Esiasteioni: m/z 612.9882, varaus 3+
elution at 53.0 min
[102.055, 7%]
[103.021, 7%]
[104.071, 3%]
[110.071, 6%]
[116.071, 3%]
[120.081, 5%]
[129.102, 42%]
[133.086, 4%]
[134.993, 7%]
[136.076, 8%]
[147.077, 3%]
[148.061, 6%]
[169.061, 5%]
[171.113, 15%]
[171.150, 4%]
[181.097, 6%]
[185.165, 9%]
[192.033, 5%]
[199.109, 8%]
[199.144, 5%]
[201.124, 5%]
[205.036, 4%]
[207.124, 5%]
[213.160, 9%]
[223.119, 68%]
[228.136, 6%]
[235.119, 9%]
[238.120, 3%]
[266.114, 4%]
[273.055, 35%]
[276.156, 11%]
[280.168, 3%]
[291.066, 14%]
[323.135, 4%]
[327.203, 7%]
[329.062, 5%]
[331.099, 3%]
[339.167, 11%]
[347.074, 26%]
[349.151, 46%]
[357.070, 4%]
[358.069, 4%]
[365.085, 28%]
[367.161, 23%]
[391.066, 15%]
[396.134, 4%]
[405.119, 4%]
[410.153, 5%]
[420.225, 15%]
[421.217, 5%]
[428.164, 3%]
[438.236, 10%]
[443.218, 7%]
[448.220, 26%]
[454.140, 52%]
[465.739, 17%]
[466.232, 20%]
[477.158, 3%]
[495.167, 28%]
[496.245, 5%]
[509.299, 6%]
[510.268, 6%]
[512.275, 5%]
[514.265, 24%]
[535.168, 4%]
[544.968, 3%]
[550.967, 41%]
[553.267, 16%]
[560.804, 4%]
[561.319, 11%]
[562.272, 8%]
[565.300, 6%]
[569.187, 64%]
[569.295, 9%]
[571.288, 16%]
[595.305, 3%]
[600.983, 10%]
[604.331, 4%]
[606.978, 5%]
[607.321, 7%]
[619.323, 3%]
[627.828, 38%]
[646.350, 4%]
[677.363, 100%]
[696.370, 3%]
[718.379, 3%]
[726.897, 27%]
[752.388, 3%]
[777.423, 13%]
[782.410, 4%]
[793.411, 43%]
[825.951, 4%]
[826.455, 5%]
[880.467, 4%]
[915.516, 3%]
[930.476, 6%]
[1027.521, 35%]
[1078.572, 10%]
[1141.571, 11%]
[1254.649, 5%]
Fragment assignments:
148.061,y1
276.156,y2
496.245,y4
793.411,y7
930.476,y8
465.739,y8^2
1027.521,y9
514.265,y9^2
1141.571,y10
571.288,y10^2
1254.649,y11
627.828,y11^2
677.363,y12^2
726.897,y13^2
777.423,y14^2
825.951,y15^2
550.967,y15^3
718.379,y13-17^2
169.061,b2-18
266.114,b3-18
367.161,b4-18
466.232,b5-18
565.300,b6-18
102.055,a1
327.203,int VLN
110.071,imm(H)
136.076,imm(Y)
826.455,y15^2 isotope
Plausible peptides:
  EGPTVVLNPHPSLGYKE, 99%
Molecular formula: C83H129N21O26
Calculated monoisotopic mass: 1835.9418 Da
Backbone bonds with an ion: 12 of 16
Precursor neutral mass: 1835.943 Da
Order not fixed by the main ion series: E1-G2, P11-L13, G14-Y15

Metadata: Organism of origin: Homo sapiens. Sample conditions: genotype: wild type. Protease: none. Note that the instrument was Orbitrap Exploris 480.